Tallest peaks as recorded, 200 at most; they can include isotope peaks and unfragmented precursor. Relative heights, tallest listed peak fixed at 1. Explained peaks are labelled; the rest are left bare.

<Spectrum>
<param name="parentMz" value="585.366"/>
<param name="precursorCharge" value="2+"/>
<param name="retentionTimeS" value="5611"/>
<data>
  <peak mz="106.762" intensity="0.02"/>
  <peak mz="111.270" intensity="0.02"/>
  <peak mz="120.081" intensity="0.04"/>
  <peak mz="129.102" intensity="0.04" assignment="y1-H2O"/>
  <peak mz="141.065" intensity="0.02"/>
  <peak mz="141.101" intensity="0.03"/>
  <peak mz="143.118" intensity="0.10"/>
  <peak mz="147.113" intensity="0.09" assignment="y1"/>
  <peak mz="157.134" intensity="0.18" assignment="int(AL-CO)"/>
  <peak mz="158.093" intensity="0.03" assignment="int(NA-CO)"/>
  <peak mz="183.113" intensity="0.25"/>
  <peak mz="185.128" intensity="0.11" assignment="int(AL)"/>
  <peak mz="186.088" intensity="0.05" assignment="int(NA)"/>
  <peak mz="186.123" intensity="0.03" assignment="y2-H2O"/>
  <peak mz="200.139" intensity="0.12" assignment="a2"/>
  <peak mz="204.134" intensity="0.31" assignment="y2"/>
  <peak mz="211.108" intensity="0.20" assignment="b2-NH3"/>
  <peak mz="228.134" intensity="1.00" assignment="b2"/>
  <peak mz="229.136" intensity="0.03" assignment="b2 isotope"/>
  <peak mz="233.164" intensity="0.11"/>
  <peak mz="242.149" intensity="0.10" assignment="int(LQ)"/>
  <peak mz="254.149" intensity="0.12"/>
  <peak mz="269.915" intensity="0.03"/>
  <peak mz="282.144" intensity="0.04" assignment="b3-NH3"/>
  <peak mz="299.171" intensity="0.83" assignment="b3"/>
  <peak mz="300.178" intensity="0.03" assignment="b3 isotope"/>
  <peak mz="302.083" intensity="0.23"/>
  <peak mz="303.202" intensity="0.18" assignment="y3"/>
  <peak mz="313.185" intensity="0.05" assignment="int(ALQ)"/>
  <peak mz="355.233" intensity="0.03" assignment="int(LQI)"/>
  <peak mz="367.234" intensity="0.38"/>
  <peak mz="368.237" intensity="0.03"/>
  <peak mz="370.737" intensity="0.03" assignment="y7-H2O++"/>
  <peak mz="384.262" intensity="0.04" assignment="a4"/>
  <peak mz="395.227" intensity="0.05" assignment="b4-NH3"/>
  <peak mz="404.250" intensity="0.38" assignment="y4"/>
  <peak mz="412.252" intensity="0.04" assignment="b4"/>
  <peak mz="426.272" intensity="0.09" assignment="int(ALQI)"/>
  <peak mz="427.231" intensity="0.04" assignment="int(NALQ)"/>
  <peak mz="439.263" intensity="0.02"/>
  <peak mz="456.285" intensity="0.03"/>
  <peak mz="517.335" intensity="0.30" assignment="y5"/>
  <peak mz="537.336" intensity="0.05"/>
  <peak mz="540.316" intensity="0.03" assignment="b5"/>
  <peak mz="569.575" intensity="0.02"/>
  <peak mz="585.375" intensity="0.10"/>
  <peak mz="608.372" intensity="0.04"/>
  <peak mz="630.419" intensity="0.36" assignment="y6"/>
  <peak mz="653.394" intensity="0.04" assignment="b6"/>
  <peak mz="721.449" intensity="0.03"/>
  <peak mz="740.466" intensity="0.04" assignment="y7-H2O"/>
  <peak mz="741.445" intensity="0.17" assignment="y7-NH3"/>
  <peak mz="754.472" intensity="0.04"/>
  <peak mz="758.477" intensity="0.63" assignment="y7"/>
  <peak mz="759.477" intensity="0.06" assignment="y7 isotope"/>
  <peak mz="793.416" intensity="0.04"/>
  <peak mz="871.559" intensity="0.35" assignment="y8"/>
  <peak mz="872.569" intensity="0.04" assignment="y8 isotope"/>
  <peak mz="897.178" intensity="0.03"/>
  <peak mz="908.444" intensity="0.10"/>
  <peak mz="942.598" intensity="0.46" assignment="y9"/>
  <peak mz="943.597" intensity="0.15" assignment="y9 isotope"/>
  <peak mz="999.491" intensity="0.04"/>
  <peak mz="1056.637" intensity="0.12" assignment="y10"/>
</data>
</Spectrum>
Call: LNALQIITVGK
Confidence in the match: 99%
Mods: none; Chemical formula: C53H96N14O15; Theoretical neutral mass: 1168.7180 Da; Cleavages seen: 10 of 10; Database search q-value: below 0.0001; Protein: Glutamyl-tRNA(Gln) amidotransferase subunit A (gatA, A0A3Q8C8M1); Taxon: Liquorilactobacillus hordei; Order taken from the database: none

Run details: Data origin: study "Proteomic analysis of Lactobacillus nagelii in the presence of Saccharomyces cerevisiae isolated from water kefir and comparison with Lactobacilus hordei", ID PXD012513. Label-free proteomics of water kefir lactic acid bacteria (Lactobacillus nagelii and Lactobacillus hordei) grown alone or in co-culture with Saccharomyces cerevisiae, to predict metabolic exchange between bacteria and yeast. Cultures were grown in water kefir medium for 10 h in triplicate; this dataset holds a single-culture L. hordei run. Sample details: organism: Liquorilactobacillus hordei; strain: TMW 1.1822; material: whole culture cells; treatment: none (single culture); time: 10 hour; medium: water kefir medium. Enzyme used for proteolysis: trypsin. The mass spectrometer used was Q Exactive HF, with HCD as the fragmentation method.